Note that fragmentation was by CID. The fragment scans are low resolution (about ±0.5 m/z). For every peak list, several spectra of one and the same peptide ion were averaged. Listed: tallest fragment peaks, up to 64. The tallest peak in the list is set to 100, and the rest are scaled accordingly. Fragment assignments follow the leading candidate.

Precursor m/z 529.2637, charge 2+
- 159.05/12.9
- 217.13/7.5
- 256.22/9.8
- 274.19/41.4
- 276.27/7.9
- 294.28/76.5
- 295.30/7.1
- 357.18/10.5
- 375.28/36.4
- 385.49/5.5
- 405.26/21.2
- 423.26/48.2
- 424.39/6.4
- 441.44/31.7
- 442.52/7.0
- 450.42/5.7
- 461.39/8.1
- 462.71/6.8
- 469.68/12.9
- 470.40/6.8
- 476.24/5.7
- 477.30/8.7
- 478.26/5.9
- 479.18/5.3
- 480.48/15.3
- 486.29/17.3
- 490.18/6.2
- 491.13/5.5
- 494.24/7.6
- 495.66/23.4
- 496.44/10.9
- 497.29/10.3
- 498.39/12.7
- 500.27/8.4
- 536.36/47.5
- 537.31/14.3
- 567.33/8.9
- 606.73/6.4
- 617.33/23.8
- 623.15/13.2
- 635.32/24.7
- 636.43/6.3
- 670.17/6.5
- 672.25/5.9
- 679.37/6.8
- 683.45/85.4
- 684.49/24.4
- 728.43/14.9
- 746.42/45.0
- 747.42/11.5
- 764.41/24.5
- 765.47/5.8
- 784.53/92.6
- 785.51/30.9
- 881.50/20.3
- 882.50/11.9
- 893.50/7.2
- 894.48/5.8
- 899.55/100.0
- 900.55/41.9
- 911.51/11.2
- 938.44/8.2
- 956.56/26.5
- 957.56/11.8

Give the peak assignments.
y2 294.28 | y3 423.26 | y4 536.36 | y5 683.45 | y6 784.53 | y7 899.55 | y7(2+) 450.42 | y8 956.56 | b2 159.05 | b3 274.19 | b4 375.28 | b6 635.32 | b7 764.41 | b8 911.51 | y2-18 276.27 | y3-18 405.26 | y7-18 881.50 | b3-18 256.22 | b4-18 357.18 | b6-18 617.33 | b7-18 746.42 | b8-18 893.50 | a5 494.24 | y3+i 424.39 | y4+i 537.31 | b6+i 636.43 | y5+i 684.49 | b7-18+i 747.42 | b7+i 765.47 | y6+i 785.51 | y7+i 900.55 | y8+i 957.56

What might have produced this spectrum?
TGDTFLEFK
P(correct): 99%